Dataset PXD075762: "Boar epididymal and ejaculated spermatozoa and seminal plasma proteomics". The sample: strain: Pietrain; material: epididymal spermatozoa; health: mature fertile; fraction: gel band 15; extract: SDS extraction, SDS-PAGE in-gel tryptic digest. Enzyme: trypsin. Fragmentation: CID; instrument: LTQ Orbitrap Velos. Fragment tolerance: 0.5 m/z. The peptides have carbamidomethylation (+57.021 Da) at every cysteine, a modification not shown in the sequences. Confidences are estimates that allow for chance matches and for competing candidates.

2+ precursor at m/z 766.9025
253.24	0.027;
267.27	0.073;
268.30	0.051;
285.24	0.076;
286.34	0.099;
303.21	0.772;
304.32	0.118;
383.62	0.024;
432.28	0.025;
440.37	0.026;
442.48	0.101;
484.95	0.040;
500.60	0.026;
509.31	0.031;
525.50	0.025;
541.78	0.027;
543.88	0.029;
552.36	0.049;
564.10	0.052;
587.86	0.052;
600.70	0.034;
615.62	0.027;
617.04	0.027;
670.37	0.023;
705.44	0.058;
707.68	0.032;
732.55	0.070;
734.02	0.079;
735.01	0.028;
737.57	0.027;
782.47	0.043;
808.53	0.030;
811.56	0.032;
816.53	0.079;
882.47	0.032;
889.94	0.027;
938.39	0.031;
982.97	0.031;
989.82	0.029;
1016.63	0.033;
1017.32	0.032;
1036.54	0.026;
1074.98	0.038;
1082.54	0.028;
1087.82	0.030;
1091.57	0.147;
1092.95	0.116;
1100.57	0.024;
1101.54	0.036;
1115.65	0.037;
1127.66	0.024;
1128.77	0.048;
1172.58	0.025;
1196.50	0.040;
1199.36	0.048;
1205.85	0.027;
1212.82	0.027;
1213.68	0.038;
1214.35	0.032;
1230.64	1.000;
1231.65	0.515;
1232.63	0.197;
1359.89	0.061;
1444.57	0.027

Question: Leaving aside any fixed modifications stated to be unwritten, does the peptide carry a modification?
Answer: No modifications to list.

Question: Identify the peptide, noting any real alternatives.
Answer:
1. ATIRPWGSFVDQR, confident

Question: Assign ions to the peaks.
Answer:
ion	m/z
y2-H2O	285.24
b3	286.34
y2	303.21
b4	442.48
b7	782.47
y7	808.53
b9	1016.63
y9	1091.57
b10	1115.65
b11-NH3	1213.68
b11	1230.64
b11 isotope	1231.65

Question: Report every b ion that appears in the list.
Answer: b3, b4, b7, b9, b10 and b11.